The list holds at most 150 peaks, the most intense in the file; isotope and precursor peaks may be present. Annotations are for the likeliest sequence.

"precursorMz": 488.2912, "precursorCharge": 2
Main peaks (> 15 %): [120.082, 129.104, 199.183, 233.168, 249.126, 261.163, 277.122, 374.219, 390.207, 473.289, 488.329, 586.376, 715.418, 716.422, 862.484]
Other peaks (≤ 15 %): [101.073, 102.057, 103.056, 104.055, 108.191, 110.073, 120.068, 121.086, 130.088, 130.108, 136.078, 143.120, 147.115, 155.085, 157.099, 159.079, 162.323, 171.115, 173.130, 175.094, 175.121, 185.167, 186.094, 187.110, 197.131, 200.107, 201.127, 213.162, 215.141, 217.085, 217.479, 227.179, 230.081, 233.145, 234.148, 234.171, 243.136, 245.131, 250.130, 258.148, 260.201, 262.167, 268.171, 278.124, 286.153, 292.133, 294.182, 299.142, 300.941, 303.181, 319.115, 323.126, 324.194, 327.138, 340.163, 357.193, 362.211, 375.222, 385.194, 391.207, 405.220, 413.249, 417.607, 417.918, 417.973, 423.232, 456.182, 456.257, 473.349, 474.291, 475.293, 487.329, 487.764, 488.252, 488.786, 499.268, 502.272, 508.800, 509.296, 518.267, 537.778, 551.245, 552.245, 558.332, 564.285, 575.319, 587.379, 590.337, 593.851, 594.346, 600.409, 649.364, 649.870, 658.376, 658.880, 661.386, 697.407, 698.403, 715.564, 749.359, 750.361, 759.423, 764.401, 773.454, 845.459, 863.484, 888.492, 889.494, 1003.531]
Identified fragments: y1+ +R = 175.121, y2+ +Q = 303.181, y3+ +A = 374.219, y4+ +V = 473.289, y5+ +I = 586.376, y6+ +E = 715.418, y7+ +F = 862.484, b2+ +LF = 261.163, b3+ +E = 390.207, y2-NH3+ = 286.153, y3-NH3+ = 357.193, y4-NH3+ = 456.257, y6-H2O+ = 697.407, y7-NH3+ = 845.459, y7-NH3++ = 423.232, a2+ = 233.168, a3+ = 362.211, VA-CO internal = 143.120, VA internal = 171.115, IV-CO internal = 185.167, AQ internal = 200.107, IV internal = 213.162, EI-CO internal = 215.141, EI internal = 243.136, FE-CO internal = 249.126, FE internal = 277.122, imm. Q = 101.073, imm. E = 102.057, imm. F = 120.082, imm. F 13C = 121.086, a2+ 13C = 234.171, FE-CO internal 13C = 250.130, b2+ 13C = 262.167, FE internal 13C = 278.124, y3+ 13C = 375.222, b3+ 13C = 391.207, y4+ 13C = 474.291, y4+ 13C2 = 475.293, y5+ 13C = 587.379, y6+ 13C = 716.422, y7+ 13C = 863.484
Sequence: LFEIVAQR - firm, 99%
Modifications: none; Molecular formula: C45H74N12O12; Intensity explained: 67%; Backbone bonds with an ion: 7 of 7; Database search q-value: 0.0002; Measured neutral mass: 974.568 Da; Order not shown by the fragments: none

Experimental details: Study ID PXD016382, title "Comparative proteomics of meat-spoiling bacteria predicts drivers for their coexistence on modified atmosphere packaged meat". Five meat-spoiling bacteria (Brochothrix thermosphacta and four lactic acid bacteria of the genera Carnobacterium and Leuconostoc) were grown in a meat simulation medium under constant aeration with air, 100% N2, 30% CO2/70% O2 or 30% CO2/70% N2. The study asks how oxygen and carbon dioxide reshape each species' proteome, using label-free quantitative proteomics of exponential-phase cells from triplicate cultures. The sample: material: bacterial cells; medium: meat simulation medium; time: exponential growth phase. The protease used was trypsin. Acquisition details: instrument Q Exactive HF-X, fragmentation HCD.